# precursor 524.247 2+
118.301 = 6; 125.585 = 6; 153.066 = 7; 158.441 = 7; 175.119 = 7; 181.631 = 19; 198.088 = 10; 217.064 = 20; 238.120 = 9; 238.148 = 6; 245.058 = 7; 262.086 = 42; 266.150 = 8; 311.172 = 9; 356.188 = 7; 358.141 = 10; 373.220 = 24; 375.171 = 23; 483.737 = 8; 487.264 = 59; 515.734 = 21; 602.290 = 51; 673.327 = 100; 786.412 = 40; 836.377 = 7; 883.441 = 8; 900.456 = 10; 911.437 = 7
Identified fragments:
175.119 y(1)
373.220 y(3)
487.264 y(4)
602.290 y(5)
673.327 y(6)
786.412 y(7)
900.456 y(8)
262.086 b(2)
375.171 b(3)
198.088 b(2)-64
245.058 b(2)-17
311.172 b(3)-64
358.141 b(3)-17
515.734 p-17(2+)
Candidate peptides:
- M[Oxidation]NLADNPTR [very strong]
PTMs: oxidation on M1; Molecular formula: C41H70N14O16S; Calculated monoisotopic mass: 1046.4815 Da; Bonds covered: 7 of 8; Measured neutral mass: 1046.479 Da

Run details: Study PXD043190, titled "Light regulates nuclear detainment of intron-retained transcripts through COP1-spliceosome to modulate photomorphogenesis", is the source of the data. The sample derives from Arabidopsis thaliana. Recorded for this sample: genotype: DCS2 overexpression (YFP tag); treatment: immunoprecipitation bait DCS2 (YFP tag). Digest: trypsin. Fragment spectra were generated by HCD and measured on Orbitrap Fusion.